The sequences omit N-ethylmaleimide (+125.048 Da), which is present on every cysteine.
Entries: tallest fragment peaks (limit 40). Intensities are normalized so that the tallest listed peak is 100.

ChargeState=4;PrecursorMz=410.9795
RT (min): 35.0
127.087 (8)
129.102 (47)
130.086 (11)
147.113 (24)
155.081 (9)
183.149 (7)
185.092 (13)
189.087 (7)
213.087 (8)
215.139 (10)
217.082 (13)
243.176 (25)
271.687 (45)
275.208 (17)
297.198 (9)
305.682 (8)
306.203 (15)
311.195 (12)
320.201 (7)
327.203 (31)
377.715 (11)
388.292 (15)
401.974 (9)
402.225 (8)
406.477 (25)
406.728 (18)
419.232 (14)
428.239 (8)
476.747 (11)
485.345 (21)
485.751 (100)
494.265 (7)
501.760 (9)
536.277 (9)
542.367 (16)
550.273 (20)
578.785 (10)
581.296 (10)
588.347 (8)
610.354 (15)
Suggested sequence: GRKPTVDTDEGPIKK 0.99
Chemical formula: C70H121N21O24 | Intensity explained: 80% | Bonds covered: 9 of 14 | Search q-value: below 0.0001 | Observed mass: 1639.889 Da | Order taken from the database: G1-V6
Fragment assignments: internal GP-CO at 127.087; y1-H2O at 129.102; y1-NH3 at 130.086; y1 at 147.113; internal GP at 155.081; internal DT-CO at 189.087; internal DT at 217.082; y4++ at 243.176; y5++ at 271.687; y2 at 275.208; b6-H2O++ at 311.195; b6++ at 320.201; y6-H2O++ at 327.203; b7++ at 377.715; y3 at 388.292; precursor-H2O++++ at 406.477; precursor-NH3++++ at 406.728; b8-H2O++ at 419.232; b8++ at 428.239; b9-H2O++ at 476.747; y4 at 485.345; b9++ at 485.751; y9++ at 501.760; y5 at 542.367; b10++ at 550.273; b11++ at 578.785

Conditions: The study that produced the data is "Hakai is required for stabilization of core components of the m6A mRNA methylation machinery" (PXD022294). Source species: Drosophila melanogaster. Sample conditions: strain: S2R+; material: cells; genotype: control knockdown (lacZ dsRNA). Proteolytic enzyme: trypsin. Fragmentation: HCD; instrument: Q Exactive Plus.